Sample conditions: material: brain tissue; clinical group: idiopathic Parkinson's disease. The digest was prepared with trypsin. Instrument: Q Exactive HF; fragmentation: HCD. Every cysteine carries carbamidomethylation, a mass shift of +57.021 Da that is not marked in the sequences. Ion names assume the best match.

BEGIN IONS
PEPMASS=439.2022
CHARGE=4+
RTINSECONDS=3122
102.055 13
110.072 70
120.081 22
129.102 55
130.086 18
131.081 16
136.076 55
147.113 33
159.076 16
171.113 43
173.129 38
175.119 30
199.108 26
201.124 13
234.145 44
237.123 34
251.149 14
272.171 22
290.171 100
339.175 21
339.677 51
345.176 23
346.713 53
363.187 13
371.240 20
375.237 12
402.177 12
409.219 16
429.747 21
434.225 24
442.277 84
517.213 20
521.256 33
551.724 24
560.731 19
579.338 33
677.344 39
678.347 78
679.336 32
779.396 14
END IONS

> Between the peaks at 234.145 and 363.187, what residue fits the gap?
Measured gap 129.042 versus residue mass 129.043: a match to glutamate (E).

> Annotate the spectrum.
- 147.113: y1
- 234.145: y2
- 363.187: y3
- 434.225: y4
- 521.256: y5
- 402.177: b3
- 517.213: b8++
- 560.731: b9++
- 129.102: y1-H2O
- 130.086: y1-NH3
- 345.176: y3-H2O
- 551.724: b9-H2O++
- 237.123: a2
- 102.055: E immonium
- 110.072: H immonium
- 136.076: Y immonium

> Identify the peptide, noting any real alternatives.
#1 TYHMYHAESISAESK (0.99)

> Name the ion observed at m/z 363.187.
The signal at m/z 363.187 corresponds to y3, namely the last 3 residues (ESK), charge 1+.

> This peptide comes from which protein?
SLIT-ROBO Rho GTPase-activating protein 1 (SRGAP1, Q7Z6B7), residues 167 to 181 (other genes whose proteins hold it: 1).

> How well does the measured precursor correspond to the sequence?
The calculated value is m/z 439.2017, and the resulting error is +1.1 ppm.

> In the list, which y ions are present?
y1, y2, y3, y4 and y5.